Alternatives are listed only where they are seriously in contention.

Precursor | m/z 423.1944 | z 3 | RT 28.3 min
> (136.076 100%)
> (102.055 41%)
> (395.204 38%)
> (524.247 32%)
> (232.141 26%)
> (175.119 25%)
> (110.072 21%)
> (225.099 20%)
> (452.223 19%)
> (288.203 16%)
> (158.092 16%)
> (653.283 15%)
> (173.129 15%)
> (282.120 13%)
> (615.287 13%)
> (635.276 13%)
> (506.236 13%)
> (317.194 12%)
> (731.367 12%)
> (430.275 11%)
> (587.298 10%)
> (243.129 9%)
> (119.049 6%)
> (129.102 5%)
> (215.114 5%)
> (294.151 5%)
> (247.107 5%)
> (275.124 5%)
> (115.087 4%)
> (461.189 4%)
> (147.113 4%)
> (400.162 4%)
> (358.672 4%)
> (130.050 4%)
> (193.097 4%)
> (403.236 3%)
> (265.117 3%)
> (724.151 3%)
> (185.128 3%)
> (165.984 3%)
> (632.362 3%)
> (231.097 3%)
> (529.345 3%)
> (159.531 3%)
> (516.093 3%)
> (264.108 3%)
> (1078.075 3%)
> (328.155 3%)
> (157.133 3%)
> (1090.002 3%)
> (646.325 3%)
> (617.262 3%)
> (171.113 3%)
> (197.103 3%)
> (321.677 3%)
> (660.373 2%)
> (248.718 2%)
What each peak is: 175.119 (y1 +R), 232.141 (y2 +G), 524.247 (y4 +EY), 653.283 (y5 +E), 225.099 (b2 +SH), 282.120 (b3 +G), 395.204 (b4 +I), 452.223 (b5 +G), 615.287 (b6 +Y), 158.092 (y1-NH3), 215.114 (y2-NH3), 506.236 (y4-H2O), 635.276 (y5-H2O), 264.108 (b3-H2O), 197.103 (a2), 171.113 (int GI), 102.055 (immonium E), 110.072 (immonium H), 136.076 (immonium Y)
Possible peptides:
- SHGIGYEEYGR (0.99)
Mods: none | Molecular formula: C55H78N16O19 | Mass error: -1.2 ppm | Backbone bonds with an ion: 8 of 10 | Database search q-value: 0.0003

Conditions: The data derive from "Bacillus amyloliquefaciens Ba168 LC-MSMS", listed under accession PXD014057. This one is from Bacillus amyloliquefaciens. The sample: strain: Ba168 (CGMCC 6462); material: culture supernatant proteins; medium: inorganic nitrogen medium (glucose, ammonium sulfate); time: 72 h; extract: ammonium sulfate precipitate, tryptic digest. enzyme=trypsin. Instrument for these spectra: Q Exactive.